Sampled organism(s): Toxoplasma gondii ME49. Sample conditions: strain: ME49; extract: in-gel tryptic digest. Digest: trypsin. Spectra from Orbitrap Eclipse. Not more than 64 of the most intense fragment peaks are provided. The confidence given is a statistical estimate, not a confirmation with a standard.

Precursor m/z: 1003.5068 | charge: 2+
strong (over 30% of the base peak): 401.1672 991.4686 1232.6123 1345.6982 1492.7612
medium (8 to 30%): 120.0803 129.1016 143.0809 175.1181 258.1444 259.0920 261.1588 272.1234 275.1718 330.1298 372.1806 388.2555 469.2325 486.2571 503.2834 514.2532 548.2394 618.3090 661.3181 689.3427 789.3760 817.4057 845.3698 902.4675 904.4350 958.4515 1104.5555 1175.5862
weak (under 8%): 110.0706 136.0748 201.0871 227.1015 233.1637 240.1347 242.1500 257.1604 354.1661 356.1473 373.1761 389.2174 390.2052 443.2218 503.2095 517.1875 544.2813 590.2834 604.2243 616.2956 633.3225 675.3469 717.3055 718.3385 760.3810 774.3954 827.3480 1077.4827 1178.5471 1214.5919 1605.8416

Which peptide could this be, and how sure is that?
#1 AAEEIFIGAISSGAADDIQK | secure, 99%

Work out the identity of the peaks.
y13 (1232.6123), y10 (991.4686), b4 (401.1672), y15 (1492.7612), y14 (1345.6982), y11 (1104.5555), y9 (904.4350), y8 (817.4057), b5 (514.2532), y12 (1175.5862), b6 (661.3181), b3 (272.1234), y6 (689.3427), y4 (503.2834), y4-NH3 (486.2571), EE internal (259.0920), y5 (618.3090), AEE internal (330.1298), b2 (143.0809), y2-NH3 (258.1444), Imm-F (120.0803), b9 (902.4675), y3 (388.2555), IF internal (261.1588), y1-H2O (129.1016), y2 (275.1718), y7 (760.3810), y13-H2O (1214.5919), EIF internal (390.2052), IQ internal (242.1500), y2-H2O (257.1604), y16 (1605.8416), AE internal (201.0871), IF-CO internal (233.1637), FIGA internal (389.2174), a6 (633.3225), b7 (774.3954)